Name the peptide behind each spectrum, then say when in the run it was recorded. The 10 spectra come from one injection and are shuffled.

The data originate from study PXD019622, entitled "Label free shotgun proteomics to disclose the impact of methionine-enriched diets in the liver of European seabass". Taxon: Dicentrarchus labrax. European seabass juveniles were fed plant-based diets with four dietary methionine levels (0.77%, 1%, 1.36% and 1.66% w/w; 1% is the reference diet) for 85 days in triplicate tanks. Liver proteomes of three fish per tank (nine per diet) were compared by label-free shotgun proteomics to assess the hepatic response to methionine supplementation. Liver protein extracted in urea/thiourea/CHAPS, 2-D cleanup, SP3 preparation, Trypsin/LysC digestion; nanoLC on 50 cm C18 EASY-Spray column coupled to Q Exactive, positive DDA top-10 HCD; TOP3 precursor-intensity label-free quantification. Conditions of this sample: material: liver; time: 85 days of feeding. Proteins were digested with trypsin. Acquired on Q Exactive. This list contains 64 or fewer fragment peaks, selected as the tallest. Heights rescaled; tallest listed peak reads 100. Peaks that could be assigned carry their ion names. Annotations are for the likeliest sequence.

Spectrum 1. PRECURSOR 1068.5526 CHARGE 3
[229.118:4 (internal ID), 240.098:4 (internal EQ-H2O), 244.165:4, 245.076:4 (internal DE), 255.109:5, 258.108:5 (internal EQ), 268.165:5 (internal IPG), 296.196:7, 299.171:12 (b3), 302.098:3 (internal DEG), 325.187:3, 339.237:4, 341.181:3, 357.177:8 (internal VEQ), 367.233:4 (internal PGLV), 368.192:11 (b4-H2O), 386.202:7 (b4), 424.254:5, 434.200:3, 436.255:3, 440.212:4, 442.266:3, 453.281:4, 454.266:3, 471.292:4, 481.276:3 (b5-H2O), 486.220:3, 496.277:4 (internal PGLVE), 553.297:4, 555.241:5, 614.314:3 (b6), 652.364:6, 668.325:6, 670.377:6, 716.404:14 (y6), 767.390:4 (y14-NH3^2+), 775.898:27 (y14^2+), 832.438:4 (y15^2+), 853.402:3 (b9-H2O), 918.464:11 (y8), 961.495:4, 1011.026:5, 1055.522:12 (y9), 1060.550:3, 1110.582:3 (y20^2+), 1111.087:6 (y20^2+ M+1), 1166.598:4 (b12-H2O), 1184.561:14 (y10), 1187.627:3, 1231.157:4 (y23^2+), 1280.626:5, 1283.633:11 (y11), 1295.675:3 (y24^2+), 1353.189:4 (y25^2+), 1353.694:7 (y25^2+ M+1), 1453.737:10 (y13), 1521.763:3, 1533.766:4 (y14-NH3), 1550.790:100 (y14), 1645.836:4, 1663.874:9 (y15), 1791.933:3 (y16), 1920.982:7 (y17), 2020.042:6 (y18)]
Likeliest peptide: LGQSIDEGALTVVEQIPGLVEHSDQTQALR
Match probability: 99%
Eluted at 142.9 min

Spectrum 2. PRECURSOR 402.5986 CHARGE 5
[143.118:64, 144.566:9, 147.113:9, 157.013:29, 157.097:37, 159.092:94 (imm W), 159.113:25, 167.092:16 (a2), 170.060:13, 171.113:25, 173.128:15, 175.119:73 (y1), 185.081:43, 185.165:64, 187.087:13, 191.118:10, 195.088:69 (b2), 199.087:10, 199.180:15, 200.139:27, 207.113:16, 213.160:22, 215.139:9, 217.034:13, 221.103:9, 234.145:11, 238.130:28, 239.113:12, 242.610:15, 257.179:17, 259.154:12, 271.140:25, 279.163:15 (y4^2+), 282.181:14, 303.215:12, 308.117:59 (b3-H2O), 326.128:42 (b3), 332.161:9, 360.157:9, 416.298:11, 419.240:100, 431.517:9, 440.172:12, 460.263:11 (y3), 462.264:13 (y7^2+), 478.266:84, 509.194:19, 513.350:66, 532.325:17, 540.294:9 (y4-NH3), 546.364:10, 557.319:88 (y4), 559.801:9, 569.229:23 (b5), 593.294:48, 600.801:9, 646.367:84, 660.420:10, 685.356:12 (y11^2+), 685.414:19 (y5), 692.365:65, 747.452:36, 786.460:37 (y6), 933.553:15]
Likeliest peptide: HGMWGAGLEM[+15.9949]HTKPWVR
Match probability: 99%
Likely co-fragmented peptide: GVNIPFR (2+), giving b2 157.097, b3 271.140, y3 419.240, y4 532.325, y5 646.367
Eluted at 60.4 min

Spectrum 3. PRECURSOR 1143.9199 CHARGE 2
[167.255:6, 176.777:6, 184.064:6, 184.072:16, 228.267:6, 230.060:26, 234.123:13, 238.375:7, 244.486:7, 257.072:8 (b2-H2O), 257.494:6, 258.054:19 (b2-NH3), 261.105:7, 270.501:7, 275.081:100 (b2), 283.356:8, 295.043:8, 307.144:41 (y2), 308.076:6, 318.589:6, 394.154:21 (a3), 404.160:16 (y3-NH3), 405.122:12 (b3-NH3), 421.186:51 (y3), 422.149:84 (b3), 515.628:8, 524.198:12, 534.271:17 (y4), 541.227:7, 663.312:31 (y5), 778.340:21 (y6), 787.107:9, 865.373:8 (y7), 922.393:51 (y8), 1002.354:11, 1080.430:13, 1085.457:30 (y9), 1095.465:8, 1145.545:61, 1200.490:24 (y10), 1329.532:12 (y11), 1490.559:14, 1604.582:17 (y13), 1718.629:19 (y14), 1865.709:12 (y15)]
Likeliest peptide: C[+57.0215]NFFNDC[+57.0215]EDYGSDEINC[+57.0215]K
Match probability: 99%
Eluted at 86.3 min

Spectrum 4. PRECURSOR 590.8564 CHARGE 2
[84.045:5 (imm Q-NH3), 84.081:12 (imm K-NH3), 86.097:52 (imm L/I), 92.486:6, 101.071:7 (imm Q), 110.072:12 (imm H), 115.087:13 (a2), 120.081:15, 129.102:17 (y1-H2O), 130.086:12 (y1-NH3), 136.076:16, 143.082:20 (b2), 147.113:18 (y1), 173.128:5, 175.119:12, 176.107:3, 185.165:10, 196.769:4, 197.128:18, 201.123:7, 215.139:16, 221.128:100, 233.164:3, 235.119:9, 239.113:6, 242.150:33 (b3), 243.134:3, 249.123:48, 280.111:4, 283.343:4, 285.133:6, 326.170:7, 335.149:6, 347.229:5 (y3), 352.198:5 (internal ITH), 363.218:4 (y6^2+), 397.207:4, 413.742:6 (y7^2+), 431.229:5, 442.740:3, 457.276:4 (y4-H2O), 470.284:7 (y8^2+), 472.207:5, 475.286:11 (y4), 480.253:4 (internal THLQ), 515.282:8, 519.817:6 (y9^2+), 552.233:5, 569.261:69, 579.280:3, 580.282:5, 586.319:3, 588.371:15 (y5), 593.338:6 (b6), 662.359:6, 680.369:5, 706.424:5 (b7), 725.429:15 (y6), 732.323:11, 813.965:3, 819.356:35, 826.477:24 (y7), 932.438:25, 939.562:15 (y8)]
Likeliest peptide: AAVITHLQSLK
Match probability: 99%
Eluted at 40.4 min

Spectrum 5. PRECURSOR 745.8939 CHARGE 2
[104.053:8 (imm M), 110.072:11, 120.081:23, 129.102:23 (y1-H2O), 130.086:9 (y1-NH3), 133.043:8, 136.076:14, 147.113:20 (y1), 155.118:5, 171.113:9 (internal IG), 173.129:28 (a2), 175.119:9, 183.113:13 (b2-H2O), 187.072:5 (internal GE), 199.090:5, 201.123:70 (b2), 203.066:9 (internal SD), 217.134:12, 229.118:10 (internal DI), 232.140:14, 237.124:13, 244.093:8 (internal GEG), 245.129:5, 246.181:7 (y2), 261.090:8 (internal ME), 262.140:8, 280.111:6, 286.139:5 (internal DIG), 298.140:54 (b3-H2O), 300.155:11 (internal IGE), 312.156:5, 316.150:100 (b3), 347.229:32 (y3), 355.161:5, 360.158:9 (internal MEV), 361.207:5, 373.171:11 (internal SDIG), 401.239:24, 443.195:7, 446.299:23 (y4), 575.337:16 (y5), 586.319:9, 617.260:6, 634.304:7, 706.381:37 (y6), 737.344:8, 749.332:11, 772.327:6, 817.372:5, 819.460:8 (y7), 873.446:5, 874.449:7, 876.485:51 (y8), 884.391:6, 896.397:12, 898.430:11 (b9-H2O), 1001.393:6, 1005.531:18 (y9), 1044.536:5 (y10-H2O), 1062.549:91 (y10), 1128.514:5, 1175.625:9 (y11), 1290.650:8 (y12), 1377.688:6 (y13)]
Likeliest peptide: LSDIGEGIMEVTVK
Match probability: 99%
Eluted at 102.4 min

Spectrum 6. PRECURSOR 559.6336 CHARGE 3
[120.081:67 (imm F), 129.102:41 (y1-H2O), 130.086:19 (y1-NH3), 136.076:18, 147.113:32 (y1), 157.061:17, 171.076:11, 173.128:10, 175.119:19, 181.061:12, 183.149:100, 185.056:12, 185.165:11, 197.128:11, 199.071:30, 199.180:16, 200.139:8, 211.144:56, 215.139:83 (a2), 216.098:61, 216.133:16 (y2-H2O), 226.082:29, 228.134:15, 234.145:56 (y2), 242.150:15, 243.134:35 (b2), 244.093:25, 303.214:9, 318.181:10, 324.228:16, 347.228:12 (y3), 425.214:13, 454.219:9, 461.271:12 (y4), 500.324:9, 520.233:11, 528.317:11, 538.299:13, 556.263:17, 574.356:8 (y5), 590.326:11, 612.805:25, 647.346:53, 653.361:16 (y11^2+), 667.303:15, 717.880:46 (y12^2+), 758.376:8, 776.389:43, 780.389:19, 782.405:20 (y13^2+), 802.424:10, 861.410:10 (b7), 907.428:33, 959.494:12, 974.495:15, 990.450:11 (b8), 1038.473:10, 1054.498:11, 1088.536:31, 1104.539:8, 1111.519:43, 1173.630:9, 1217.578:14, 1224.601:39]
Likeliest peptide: LEEFGREELLNISK
Match probability: 99%
Eluted at 82.4 min

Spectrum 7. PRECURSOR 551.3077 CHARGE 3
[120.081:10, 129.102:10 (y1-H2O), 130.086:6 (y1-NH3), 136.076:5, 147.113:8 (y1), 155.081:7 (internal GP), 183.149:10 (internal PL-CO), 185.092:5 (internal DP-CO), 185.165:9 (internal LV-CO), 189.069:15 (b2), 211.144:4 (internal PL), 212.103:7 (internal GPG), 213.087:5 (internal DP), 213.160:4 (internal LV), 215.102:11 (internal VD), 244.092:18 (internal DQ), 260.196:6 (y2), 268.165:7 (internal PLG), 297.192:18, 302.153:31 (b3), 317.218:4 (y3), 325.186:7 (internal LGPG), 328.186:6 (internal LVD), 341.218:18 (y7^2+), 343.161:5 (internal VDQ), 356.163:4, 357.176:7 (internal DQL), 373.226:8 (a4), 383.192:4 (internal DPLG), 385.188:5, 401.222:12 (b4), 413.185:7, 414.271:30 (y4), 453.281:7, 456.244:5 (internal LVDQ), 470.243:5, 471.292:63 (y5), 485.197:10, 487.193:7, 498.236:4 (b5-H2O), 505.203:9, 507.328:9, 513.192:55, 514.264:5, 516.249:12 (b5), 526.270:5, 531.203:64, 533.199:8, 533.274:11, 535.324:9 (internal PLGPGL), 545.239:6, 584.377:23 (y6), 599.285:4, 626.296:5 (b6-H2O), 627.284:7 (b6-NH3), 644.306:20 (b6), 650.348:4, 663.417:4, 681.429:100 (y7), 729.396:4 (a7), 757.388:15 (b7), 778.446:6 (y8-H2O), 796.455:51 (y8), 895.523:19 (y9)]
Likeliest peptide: MGLVDQLVDPLGPGLK
Match probability: 99%
Eluted at 136.1 min

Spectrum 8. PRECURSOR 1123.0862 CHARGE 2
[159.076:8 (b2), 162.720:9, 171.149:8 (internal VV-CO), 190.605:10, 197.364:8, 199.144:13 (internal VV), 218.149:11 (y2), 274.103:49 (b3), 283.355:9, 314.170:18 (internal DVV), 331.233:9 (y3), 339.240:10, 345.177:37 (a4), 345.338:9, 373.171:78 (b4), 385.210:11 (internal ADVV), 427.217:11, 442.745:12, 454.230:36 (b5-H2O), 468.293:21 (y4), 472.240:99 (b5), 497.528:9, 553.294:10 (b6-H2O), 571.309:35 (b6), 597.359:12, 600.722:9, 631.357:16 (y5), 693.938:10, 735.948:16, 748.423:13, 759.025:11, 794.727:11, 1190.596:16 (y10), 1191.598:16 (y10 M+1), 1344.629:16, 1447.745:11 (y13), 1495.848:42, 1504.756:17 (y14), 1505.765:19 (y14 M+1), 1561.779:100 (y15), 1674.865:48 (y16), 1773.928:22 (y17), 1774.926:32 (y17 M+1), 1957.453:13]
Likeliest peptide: SADVVVIGGGSLGC[+57.0215]QTIYHLAK
Match probability: 99%
Eluted at 97.1 min

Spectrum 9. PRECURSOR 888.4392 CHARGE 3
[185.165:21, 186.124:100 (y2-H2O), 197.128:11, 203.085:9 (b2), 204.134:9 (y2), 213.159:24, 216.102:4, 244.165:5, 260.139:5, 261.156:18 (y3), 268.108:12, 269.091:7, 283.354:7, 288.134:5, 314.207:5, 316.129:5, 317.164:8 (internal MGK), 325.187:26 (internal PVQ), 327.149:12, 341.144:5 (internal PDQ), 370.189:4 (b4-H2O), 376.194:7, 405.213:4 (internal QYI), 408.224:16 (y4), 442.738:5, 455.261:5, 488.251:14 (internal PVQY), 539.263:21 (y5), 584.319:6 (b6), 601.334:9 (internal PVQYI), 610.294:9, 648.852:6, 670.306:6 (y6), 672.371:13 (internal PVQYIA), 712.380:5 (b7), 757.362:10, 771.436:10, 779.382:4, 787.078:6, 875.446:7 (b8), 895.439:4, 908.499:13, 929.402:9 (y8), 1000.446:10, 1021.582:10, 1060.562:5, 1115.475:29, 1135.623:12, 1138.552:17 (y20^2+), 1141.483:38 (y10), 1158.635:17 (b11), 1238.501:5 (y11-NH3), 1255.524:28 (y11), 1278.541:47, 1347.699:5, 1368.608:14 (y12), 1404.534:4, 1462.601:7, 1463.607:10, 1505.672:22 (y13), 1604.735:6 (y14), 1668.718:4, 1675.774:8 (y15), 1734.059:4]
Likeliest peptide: AMGKPVQYIAVHINPDQMMMFGGK
Match probability: 99%
Eluted at 109.9 min

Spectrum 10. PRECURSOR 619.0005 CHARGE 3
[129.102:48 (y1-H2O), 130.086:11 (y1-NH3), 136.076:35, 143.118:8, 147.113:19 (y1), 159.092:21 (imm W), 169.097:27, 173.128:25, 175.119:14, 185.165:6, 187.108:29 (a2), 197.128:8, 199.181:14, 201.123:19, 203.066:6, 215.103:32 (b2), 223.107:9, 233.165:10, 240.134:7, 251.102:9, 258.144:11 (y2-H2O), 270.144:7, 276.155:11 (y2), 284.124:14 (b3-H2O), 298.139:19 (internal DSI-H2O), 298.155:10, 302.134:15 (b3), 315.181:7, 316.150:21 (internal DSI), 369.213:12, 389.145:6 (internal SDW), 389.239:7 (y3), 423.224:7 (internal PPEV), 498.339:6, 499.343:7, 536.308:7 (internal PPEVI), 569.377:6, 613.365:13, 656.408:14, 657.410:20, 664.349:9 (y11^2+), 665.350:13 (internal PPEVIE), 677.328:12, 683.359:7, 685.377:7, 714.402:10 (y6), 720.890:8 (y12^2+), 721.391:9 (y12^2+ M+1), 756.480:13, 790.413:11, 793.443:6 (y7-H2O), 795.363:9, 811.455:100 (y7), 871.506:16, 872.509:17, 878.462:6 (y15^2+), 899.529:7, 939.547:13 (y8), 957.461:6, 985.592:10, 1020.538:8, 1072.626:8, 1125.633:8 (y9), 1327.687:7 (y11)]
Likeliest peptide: VDSIISDWKPPEVIEK
Match probability: 99%
Eluted at 101.4 min